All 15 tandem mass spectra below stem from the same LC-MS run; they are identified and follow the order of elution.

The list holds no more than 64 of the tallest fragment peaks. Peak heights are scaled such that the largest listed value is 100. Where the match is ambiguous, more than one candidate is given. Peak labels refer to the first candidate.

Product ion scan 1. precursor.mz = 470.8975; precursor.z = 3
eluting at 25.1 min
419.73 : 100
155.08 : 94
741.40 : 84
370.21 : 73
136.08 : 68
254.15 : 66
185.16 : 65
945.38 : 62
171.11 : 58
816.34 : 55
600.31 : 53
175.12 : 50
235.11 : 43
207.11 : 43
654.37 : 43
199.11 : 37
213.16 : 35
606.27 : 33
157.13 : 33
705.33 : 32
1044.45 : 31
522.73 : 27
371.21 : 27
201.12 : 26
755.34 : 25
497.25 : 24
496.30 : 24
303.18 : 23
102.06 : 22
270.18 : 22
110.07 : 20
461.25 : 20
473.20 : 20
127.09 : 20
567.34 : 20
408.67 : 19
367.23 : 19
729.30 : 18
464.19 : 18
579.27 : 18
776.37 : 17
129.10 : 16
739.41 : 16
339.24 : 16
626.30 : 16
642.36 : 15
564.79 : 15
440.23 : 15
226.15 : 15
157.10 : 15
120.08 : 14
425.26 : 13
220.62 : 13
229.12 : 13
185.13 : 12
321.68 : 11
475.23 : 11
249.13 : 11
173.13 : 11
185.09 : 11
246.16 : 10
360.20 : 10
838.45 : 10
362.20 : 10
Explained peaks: 102.06 immonium E | 110.07 immonium H | 127.09 a2 | 155.08 b2 | 175.12 y1 | 220.62 y4(2+) | 226.15 a3 | 246.16 y2 | 249.13 y5(2+) | 254.15 b3 | 270.18 int. GVI | 303.18 y3 | 339.24 a4 | 367.23 b4 | 408.67 y8(2+) | 440.23 y4 | 464.19 y9-H2O(2+) | 473.20 y9(2+) | 497.25 y5 | 522.73 y10(2+) | 579.27 y11(2+) | 626.30 y6 | 729.30 y7 | 816.34 y8 | 945.38 y9 | 1044.45 y10
Assignment: PGVIVESCEGHGAR
Match probability: 90%

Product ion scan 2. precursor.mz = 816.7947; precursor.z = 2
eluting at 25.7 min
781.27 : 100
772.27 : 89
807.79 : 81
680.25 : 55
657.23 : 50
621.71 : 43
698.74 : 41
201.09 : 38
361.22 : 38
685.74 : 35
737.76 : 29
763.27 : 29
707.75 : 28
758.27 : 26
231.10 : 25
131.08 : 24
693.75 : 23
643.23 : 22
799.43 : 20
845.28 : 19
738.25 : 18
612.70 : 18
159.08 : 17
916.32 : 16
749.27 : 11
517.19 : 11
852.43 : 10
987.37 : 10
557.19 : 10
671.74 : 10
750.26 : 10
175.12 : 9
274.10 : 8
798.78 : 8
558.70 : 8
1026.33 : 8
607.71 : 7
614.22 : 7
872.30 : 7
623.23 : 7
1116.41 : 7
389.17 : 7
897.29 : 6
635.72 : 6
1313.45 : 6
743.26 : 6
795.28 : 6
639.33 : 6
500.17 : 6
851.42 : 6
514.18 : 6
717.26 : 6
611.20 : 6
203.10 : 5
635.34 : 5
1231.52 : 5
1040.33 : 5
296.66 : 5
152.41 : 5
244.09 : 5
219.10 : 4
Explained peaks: 131.08 a2 | 159.08 b2 | 201.09 y2-H2O | 219.10 y2 | 274.10 b3 | 389.17 int. SEAT | 500.17 b5-NH3 | 517.19 b5 | 807.79 prec-H2O(2+) | 845.28 y8 | 916.32 y9 | 987.37 y10 | 1026.33 b10 | 1116.41 y11 | 1313.45 b13
Assignment: SADNEEAAAESEATEA with a calcium ion in place of two protons (+37.947 Da); the site is not settled
Match probability: 90%

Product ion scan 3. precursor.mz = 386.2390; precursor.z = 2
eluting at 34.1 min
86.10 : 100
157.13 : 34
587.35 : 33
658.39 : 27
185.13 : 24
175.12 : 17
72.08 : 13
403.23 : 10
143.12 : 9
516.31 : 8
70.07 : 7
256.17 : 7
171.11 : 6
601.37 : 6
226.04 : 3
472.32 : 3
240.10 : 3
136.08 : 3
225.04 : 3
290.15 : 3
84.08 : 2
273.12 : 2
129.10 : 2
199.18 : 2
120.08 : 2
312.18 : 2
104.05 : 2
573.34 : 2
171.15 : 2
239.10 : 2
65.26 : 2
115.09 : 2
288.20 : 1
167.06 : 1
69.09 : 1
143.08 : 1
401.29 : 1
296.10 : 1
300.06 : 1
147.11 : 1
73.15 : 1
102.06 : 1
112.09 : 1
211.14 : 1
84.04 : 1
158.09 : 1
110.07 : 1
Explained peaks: 86.10 immonium L/I | 112.09 immonium R-NH3 | 115.09 int. AA-CO | 143.08 int. AA | 157.13 a2 | 158.09 y1-NH3 | 175.12 y1 | 185.13 b2 | 256.17 b3 | 273.12 y2-NH3 | 290.15 y2 | 403.23 y3 | 516.31 y4 | 587.35 y5 | 658.39 y6
Assignment: LAALIDR
Match probability: 90%

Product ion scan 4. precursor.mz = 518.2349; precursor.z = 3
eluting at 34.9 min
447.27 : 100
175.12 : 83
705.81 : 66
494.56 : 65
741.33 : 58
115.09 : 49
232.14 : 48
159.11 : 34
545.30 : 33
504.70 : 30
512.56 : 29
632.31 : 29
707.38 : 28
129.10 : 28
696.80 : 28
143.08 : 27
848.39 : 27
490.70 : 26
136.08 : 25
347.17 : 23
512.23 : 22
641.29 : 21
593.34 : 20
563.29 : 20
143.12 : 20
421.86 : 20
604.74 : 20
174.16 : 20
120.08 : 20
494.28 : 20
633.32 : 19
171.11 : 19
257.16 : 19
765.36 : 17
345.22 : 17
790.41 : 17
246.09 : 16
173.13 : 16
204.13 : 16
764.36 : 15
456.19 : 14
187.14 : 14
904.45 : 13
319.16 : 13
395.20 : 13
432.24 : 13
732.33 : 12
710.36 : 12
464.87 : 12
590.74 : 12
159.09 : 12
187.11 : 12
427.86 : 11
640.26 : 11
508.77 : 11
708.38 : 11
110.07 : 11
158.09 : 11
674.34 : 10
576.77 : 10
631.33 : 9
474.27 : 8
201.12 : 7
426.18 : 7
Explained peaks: 115.09 a2 | 143.08 b2 | 158.09 y1-NH3 | 175.12 y1 | 257.16 y2-NH3 | 345.22 y3 | 427.86 y12(3+) | 456.19 y9(2+) | 474.27 y4 | 494.56 y14(3+) | 512.23 prec-H2O(3+) | 512.56 prec-NH3(3+) | 545.30 y5 | 576.77 y11(2+) | 641.29 y12(2+) | 696.80 y13-H2O(2+) | 705.81 y13(2+) | 732.33 y14-H2O(2+) | 741.33 y14(2+)
Assignment: AAEEQIAGAEAEAVR, carrying a calcium ion in place of two protons (+37.947 Da) at an undetermined site
Match probability: 90%

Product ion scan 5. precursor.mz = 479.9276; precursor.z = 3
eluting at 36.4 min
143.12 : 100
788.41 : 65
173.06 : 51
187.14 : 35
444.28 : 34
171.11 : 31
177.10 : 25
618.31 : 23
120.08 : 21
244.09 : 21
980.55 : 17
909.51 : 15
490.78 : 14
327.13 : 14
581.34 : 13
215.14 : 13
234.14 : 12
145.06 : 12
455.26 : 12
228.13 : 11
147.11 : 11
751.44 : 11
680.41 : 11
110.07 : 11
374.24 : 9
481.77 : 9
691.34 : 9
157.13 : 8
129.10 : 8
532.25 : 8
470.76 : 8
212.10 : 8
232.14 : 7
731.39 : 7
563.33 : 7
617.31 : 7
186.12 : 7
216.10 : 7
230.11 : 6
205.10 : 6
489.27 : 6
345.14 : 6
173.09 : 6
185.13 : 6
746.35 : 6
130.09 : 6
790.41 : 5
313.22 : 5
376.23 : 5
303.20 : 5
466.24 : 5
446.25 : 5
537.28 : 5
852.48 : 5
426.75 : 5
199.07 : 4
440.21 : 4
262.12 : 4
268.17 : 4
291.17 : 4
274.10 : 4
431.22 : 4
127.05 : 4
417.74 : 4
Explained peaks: 110.07 immonium H | 129.10 y1-H2O | 130.09 y1-NH3 | 145.06 a2 | 147.11 y1 | 173.06 b2 | 212.10 int. GAT-H2O | 216.10 a3 | 230.11 int. GAT | 234.14 y2 | 244.09 b3 | 291.17 y5(2+) | 327.13 b4-H2O | 345.14 b4 | 376.23 y7(2+) | 417.74 y8-H2O(2+) | 426.75 y8(2+) | 440.21 b5-H2O | 444.28 y4 | 446.25 y9-H2O(2+) | 455.26 y9(2+) | 481.77 y10-H2O(2+) | 490.78 y10(2+) | 563.33 y5-H2O | 581.34 y5 | 680.41 y6 | 751.44 y7 | 909.51 y9 | 980.55 y10
Assignment: N(+0.98)GATLAGTAVHPLSK
Match probability: 98%

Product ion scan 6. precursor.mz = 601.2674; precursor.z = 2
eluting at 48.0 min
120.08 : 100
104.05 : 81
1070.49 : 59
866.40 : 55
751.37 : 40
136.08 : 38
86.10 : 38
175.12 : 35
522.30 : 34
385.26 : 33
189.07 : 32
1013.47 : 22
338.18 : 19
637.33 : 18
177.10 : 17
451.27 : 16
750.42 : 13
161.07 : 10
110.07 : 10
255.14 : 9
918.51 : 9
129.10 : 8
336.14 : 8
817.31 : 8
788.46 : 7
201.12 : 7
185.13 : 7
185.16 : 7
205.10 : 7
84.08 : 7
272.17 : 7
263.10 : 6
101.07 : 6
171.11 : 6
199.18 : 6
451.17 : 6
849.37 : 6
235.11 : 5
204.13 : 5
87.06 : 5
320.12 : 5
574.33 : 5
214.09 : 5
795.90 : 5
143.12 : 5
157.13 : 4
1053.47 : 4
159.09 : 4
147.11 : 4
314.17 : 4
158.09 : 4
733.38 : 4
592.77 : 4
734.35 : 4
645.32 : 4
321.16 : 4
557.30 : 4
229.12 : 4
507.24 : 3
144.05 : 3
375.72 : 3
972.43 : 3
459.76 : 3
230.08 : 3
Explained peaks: 86.10 immonium L/I | 87.06 immonium N | 104.05 immonium M | 120.08 immonium F | 136.08 immonium Y | 157.13 int. AL-CO | 158.09 y1-NH3 | 161.07 a2 | 175.12 y1 | 177.10 int. GF-CO | 185.13 int. AL | 189.07 b2 | 205.10 int. GF | 230.08 int. DN | 235.11 int. FD-CO | 263.10 int. FD | 320.12 int. GFD | 321.16 y2-NH3 | 336.14 b3 | 338.18 y2 | 451.17 b4 | 451.27 y3 | 507.24 y8(2+) | 522.30 y4 | 637.33 y5 | 734.35 y6-NH3 | 751.37 y6 | 849.37 y7-NH3 | 866.40 y7 | 1013.47 y8 | 1053.47 y9-NH3 | 1070.49 y9
Assignment: MGFDNN(+0.98)ALYR
Match probability: 99%

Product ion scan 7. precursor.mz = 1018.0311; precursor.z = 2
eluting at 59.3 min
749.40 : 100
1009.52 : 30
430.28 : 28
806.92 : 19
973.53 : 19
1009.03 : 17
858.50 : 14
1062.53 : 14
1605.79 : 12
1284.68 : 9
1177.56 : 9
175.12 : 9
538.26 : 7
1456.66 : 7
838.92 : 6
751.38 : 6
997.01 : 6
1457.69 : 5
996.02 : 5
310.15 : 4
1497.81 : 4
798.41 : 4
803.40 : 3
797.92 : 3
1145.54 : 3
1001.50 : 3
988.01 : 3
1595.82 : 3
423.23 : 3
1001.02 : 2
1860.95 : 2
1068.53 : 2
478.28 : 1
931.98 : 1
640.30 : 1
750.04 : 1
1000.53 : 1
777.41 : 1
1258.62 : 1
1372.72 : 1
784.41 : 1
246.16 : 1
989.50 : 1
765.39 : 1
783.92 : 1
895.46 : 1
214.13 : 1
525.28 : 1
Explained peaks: 175.12 y1 | 214.13 int. GR | 246.16 y2 | 310.15 b3 | 423.23 b4 | 430.28 y4 | 538.26 b5 | 749.40 y14(2+) | 751.38 b7 | 797.92 y15-H2O(2+) | 798.41 y15-H2O(2+) isotope | 803.40 b15(2+) | 806.92 y15(2+) | 838.92 b16(2+) | 858.50 y8 | 895.46 b17(2+) | 931.98 y17(2+) | 973.53 y9 | 1009.03 prec-H2O(2+) | 1009.52 prec-NH3(2+) | 1062.53 b10 | 1177.56 b11 | 1258.62 b12-H2O | 1284.68 y12 | 1497.81 y14 | 1605.79 b15 | 1860.95 b18
Assignment: ATHLN(+0.98)GRPVDDVLTDAIAR
Match probability: 99%

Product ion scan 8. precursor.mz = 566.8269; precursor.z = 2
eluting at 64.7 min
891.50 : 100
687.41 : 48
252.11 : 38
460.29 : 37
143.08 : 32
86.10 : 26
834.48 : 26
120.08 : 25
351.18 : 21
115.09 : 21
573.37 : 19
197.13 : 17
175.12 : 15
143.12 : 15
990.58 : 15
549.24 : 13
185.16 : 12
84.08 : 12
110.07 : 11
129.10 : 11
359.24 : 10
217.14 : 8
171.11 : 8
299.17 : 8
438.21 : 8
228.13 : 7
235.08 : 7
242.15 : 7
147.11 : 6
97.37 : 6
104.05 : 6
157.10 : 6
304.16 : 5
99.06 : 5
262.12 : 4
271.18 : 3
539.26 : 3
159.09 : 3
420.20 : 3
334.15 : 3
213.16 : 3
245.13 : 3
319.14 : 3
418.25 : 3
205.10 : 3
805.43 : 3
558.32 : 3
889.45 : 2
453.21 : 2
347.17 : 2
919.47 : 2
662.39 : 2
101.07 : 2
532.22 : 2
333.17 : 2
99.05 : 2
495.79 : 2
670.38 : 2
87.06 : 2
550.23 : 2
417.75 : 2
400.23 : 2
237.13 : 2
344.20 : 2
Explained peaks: 86.10 immonium L/I | 87.06 immonium N | 115.09 a2 | 120.08 immonium F | 129.10 int. VG-CO | 143.08 b2 | 143.12 int. AV-CO | 157.10 int. VG | 171.11 int. AV | 175.12 y1 | 205.10 int. GF | 228.13 int. NI | 242.15 b3 | 262.12 int. FN | 271.18 y2-NH3 | 299.17 b4 | 304.16 int. VGF | 319.14 int. GFN | 359.24 y3 | 417.75 y7(2+) | 460.29 y4 | 495.79 y9(2+) | 573.37 y5 | 687.41 y6 | 834.48 y7 | 891.50 y8 | 990.58 y9
Assignment: AAVGFNITAIR
Match probability: 99%

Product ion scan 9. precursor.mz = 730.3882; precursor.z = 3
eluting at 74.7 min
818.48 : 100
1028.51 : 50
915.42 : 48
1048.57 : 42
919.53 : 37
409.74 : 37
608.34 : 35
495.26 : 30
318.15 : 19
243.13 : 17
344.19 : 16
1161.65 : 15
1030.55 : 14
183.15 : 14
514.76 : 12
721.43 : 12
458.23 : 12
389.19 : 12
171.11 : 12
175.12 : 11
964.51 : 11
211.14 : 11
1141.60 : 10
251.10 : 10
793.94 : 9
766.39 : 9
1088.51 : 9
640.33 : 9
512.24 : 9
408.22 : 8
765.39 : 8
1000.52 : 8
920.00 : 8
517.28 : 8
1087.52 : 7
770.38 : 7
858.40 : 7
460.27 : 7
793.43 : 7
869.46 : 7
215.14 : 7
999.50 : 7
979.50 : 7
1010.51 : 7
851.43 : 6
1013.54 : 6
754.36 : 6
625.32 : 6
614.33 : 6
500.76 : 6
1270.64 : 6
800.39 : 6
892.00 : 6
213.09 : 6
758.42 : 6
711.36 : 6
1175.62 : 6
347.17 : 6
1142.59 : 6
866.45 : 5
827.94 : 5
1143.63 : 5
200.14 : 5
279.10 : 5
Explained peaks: 171.11 b2 | 183.15 int. PI-CO | 200.14 int. AK | 211.14 int. PI | 213.09 int. PN(+0.98) | 215.14 int. EI-CO | 243.13 int. EI | 318.15 b3 | 347.17 int. M(+15.99)AK | 389.19 b4 | 408.22 y3 | 409.74 y7(2+) | 460.27 y8(2+) | 495.26 y4 | 512.24 int. PN(+0.98)GEI | 514.76 b10(2+) | 517.28 b5 | 608.34 y5 | 625.32 int. PN(+0.98)GEII | 721.43 y6 | 818.48 y7 | 827.94 y15-H2O(2+) | 915.42 b9 | 919.53 y8 | 964.51 b10-CH4SO | 1000.52 a10 | 1028.51 b10 | 1030.55 y9-H2O | 1048.57 y9 | 1141.60 b11 | 1143.63 y10-H2O | 1161.65 y10 | 1270.64 b12
Assignment: GLM(+15.99)AKPN(+0.98)GEIIETPIISNFK
Match probability: 90%

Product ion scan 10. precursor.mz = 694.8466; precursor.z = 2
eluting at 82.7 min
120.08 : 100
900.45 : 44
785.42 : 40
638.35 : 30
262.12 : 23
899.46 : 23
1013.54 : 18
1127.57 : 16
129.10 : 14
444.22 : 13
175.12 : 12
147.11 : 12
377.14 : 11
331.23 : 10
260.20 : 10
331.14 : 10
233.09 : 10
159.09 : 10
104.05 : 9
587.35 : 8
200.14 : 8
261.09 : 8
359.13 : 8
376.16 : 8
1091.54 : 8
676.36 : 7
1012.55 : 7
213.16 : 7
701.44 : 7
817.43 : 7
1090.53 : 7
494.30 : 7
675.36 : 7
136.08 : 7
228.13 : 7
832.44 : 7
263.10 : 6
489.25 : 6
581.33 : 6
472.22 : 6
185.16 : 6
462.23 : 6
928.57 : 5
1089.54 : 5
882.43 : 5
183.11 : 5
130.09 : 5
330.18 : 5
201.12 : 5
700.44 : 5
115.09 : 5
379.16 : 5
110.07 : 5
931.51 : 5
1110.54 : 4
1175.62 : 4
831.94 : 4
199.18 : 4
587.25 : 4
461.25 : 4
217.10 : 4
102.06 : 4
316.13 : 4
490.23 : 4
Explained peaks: 120.08 immonium F | 129.10 y1-H2O | 130.09 y1-NH3 | 136.08 immonium Y | 147.11 y1 | 200.14 int. NL-CO | 228.13 int. NL | 260.20 y2 | 262.12 b3 | 263.10 int. N(+0.98)F | 331.23 y3 | 359.13 b4-NH3 | 376.16 b4 | 379.16 int. GSYA | 461.25 a5 | 472.22 b5-NH3 | 489.25 b5 | 490.23 int. FNLN(+0.98) | 494.30 y4 | 581.33 y5 | 587.25 b6-NH3 | 638.35 y6 | 785.42 y7 | 882.43 y8-H2O | 900.45 y8 | 1013.54 y9 | 1110.54 y10-NH3 | 1127.57 y10
Assignment: GGFNLN(+0.98)FGSYALK
Match probability: 85%
Alternatives: GGFN(+0.98)LNFGSYALK, 10%

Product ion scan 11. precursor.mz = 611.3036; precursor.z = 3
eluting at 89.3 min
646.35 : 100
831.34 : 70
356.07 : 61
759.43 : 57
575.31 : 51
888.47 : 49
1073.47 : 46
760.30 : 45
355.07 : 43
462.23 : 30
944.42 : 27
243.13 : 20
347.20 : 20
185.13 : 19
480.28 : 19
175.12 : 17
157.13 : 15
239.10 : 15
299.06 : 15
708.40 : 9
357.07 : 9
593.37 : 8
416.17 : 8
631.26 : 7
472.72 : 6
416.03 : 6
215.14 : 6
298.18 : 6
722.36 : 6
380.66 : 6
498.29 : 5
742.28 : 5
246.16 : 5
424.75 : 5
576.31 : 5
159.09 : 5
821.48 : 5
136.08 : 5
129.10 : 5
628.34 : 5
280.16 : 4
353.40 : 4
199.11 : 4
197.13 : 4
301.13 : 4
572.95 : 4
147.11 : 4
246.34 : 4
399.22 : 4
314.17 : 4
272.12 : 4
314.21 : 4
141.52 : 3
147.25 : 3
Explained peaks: 136.08 immonium Y | 157.13 int. AL-CO | 159.09 immonium W | 175.12 y1 | 185.13 int. AL | 215.14 int. LE-CO | 243.13 int. LE | 246.16 y2 | 301.13 b2 | 347.20 y3 | 380.66 b6(2+) | 416.17 b7(2+) | 462.23 y4 | 472.72 b8(2+) | 575.31 y5 | 628.34 y6-H2O | 631.26 b5 | 646.35 y6 | 759.43 y7 | 760.30 b6 | 831.34 b7 | 888.47 y8 | 944.42 b8 | 1073.47 b9
Assignment: HYGSWEALEIALDTAR
Match probability: 99%

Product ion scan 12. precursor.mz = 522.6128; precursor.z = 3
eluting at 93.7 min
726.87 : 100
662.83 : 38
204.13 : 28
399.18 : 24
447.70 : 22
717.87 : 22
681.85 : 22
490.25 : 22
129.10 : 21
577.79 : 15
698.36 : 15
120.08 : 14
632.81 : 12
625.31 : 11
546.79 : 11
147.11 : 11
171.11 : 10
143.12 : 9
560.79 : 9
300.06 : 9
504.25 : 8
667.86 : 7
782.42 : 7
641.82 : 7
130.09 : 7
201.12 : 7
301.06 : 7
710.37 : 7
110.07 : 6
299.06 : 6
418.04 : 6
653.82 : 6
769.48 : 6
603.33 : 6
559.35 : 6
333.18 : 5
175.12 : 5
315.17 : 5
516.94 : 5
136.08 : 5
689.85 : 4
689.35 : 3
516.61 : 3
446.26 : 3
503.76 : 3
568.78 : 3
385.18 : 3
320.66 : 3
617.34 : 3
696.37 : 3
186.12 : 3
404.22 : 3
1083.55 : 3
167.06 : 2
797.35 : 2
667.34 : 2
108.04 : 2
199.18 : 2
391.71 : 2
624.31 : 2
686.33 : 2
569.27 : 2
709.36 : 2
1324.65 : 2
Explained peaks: 120.08 immonium F | 129.10 y1-H2O | 130.09 y1-NH3 | 143.12 a2 | 147.11 y1 | 171.11 b2 | 186.12 y2-H2O | 204.13 y2 | 315.17 y3-H2O | 333.18 y3 | 446.26 y4 | 516.61 prec-H2O(3+) | 516.94 prec-NH3(3+) | 559.35 y5 | 568.78 y10-H2O(2+) | 577.79 y10(2+) | 632.81 y11-H2O(2+) | 641.82 y11(2+) | 689.35 y12-H2O(2+) | 689.85 y12-NH3(2+) | 698.36 y12(2+) | 717.87 y13-H2O(2+) | 726.87 y13(2+) | 769.48 y7 | 797.35 b7
Assignment: LGIQAFEPILIEGK, carrying a calcium ion in place of two protons (+37.947 Da) at an undetermined site
Match probability: 90%

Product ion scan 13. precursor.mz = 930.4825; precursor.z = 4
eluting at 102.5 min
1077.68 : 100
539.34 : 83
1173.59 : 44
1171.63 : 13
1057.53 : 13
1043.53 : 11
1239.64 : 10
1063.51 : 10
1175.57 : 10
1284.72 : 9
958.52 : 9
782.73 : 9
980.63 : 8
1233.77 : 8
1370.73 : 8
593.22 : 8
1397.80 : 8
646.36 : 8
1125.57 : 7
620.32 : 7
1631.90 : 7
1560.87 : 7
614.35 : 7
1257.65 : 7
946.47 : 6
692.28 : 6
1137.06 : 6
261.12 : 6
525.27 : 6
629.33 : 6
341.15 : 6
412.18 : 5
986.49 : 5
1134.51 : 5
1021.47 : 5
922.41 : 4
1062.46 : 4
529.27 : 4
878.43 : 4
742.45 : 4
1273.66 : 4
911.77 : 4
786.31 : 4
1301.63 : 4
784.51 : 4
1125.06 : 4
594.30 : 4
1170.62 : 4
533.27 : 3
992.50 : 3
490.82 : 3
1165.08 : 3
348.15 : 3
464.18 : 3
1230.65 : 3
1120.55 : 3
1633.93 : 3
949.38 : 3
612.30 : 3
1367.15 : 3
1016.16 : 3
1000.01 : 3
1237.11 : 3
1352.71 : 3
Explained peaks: 341.15 int. PDQ | 348.15 int. PYS | 412.18 int. PDQA | 525.27 int. PDQAI | 529.27 b9(2+) | 533.27 int. KEQF | 612.30 int. PDQAIS | 614.35 y6 | 620.32 b11-H2O(2+) | 629.33 b11(2+) | 646.36 b5 | 742.45 y7 | 782.73 y21(3+) | 958.52 y9 | 986.49 b8 | 1000.01 y18(2+) | 1043.53 y19(2+) | 1057.53 b9 | 1125.06 y20(2+) | 1125.57 y20(2+) isotope | 1165.08 y21-NH3(2+) | 1170.62 b10 | 1171.63 y11 | 1173.59 y21(2+) | 1239.64 b11-H2O | 1257.65 b11 | 1273.66 y23(2+) | 1284.72 y12 | 1352.71 b12-H2O | 1370.73 b12 | 1397.80 y13 | 1560.87 y14 | 1631.90 y15
Assignment: LKEQFPDQAISIPYSCTYAYLLNVSEKGPEALK at M+3
Match probability: 90%

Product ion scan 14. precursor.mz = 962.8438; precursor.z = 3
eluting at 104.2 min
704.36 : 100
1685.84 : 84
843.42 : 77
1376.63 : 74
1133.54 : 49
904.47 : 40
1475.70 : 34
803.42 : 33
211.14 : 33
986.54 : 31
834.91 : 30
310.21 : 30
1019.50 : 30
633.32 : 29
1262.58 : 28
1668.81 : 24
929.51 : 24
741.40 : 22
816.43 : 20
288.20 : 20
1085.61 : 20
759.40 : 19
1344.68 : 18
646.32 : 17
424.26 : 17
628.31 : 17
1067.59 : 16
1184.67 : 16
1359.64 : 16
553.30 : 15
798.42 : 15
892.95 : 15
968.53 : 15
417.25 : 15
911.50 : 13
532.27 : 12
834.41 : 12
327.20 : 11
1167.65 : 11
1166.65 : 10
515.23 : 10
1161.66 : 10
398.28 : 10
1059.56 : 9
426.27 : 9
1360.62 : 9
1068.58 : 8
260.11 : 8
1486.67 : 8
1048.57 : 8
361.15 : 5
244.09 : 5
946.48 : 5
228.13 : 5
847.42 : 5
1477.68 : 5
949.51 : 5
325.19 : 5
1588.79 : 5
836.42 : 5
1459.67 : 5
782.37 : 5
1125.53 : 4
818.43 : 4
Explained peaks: 228.13 int. GLG | 244.09 int. NE | 260.11 int. MQ | 288.20 y2 | 327.20 int. IVN | 361.15 int. TMQ | 417.25 y3 | 515.23 b5-H2O | 532.27 y4 | 628.31 b6-H2O | 633.32 y5 | 646.32 b6 | 704.36 y6 | 741.40 b7-H2O | 759.40 b7 | 798.42 b8-H2O | 803.42 y7 | 816.43 b8 | 904.47 y8 | 911.50 b9-H2O | 929.51 b9 | 968.53 b10-H2O | 986.54 b10 | 1019.50 y9 | 1067.59 b11-H2O | 1068.58 b11-NH3 | 1085.61 b11 | 1133.54 y10 | 1166.65 b12-H2O | 1167.65 b12-H2O isotope | 1184.67 b12 | 1262.58 y11 | 1376.63 y12 | 1475.70 y13 | 1588.79 y14
Assignment: ATMQTLLGLGVVP(+15.99)IVNENDTVATDEIR at M+1
Match probability: 90%

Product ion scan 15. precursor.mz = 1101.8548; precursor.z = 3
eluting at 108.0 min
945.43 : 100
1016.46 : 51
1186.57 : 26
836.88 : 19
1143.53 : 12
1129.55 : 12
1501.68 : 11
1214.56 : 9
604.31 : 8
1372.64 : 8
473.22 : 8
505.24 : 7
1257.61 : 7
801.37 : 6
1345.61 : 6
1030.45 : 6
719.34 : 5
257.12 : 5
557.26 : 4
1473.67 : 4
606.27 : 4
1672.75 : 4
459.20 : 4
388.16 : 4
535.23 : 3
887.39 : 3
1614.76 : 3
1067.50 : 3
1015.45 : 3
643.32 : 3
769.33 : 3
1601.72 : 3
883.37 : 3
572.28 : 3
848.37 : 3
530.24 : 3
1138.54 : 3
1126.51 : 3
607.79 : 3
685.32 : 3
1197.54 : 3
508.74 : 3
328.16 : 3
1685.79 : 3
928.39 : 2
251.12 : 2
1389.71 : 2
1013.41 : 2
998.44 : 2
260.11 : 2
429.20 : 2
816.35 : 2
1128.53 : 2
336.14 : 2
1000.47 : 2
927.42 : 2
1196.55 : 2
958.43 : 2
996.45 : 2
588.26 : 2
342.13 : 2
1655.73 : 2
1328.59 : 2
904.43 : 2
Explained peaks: 251.12 a2 | 257.12 int. QQ | 260.11 int. MGA | 328.16 int. QQA | 336.14 b3 | 342.13 int. PED | 429.20 int. AIED | 473.22 y8(2+) | 505.24 y4 | 508.74 y9(2+) | 535.23 b6 | 588.26 b7-H2O | 604.31 y5 | 606.27 b7 | 719.34 y6 | 769.33 b8 | 848.37 y7 | 883.37 b9 | 927.42 y8-H2O | 928.39 y8-NH3 | 945.43 y8 | 1013.41 b10-NH3 | 1016.46 y9 | 1030.45 b10 | 1126.51 b11-NH3 | 1128.53 y21-NH3(2+) | 1129.55 y10 | 1143.53 b11 | 1186.57 y11 | 1196.55 b12-H2O | 1197.54 b12-NH3 | 1214.56 b12 | 1257.61 y12 | 1372.64 y13 | 1501.68 y14 | 1614.76 y15 | 1685.79 y16
Assignment: FMGAGAAYNFIAM(+15.99)QQAIEDAGLAPEDVSNER at M+1
Match probability: 85%

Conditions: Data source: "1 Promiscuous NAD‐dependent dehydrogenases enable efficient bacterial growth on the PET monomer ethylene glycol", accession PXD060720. Taxon: Paracoccus denitrificans SD1. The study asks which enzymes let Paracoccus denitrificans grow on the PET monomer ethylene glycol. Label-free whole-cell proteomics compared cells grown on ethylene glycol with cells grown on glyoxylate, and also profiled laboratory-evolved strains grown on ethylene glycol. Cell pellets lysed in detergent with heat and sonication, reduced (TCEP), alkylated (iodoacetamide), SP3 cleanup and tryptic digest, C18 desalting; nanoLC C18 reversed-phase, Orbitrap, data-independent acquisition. Sample details: material: cells. The proteins had been digested by trypsin. The fragmentation method was HCD, and the measurements were made on Orbitrap Exploris 480.